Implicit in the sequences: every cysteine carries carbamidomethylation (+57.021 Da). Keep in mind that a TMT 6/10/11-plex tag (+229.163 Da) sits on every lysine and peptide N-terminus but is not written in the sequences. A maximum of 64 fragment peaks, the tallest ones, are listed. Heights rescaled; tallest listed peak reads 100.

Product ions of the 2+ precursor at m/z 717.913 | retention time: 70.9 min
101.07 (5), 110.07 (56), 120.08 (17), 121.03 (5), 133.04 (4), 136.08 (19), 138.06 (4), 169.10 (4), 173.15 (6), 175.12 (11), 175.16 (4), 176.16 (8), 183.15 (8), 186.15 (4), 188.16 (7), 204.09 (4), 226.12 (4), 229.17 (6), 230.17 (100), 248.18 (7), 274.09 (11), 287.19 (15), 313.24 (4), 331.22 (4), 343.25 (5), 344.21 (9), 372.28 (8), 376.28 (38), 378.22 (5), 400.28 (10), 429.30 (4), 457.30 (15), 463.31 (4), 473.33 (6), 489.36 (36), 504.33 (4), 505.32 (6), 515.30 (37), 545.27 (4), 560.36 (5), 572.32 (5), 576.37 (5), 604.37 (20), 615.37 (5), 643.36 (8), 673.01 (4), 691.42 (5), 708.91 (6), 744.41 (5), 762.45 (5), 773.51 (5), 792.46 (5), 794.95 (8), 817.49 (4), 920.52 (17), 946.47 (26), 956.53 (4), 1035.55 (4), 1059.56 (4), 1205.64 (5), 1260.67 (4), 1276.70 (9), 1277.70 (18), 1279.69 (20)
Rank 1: GLDGATSDLK
Posterior probability: 99%
Next best: none close
Modified residues: only the fixed ones | Explained intensity: 47% | Peptide ends: one end was not made by the enzyme | Order not shown by the fragments: S7-D8
Labelled peaks:
101.07 5 ?
110.07 56 ?
120.08 17 ?
121.03 5 ?
133.04 4 ?
136.08 19 ?
138.06 4 ?
169.10 4 ?
173.15 6 ?
175.12 11 ?
175.16 4 ?
176.16 8 ?
183.15 8 ?
186.15 4 ?
188.16 7 ?
204.09 4 ?
226.12 4 ?
229.17 6 ?
230.17 100 cleaved tag
248.18 7 ?
274.09 11 ?
287.19 15 b1
313.24 4 ?
331.22 4 ?
343.25 5 ?
344.21 9 ?
372.28 8 a2
376.28 38 y1
378.22 5 ?
400.28 10 b2
429.30 4 ?
457.30 15 ?
463.31 4 ?
473.33 6 ?
489.36 36 y2
504.33 4 ?
505.32 6 ?
515.30 37 b3
545.27 4 ?
560.36 5 ?
572.32 5 b4
576.37 5 ?
604.37 20 ?
615.37 5 a5
643.36 8 b5
673.01 4 ?
691.42 5 y4
708.91 6 precursor-H2O++
744.41 5 b6
762.45 5 ?
773.51 5 ?
792.46 5 y5
794.95 8 ?
817.49 4 ?
920.52 17 y7
946.47 26 b8
956.53 4 ?
1035.55 4 y8
1059.56 4 b9
1205.64 5 ?
1260.67 4 ?
1276.70 9 ?
1277.70 18 ?
1279.69 20 ?

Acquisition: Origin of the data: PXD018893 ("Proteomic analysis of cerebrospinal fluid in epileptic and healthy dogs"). Material from Canis lupus familiaris was analysed. Sample details: material: cerebrospinal fluid. Proteolysis: trypsin. Source instrument: Q Exactive Plus.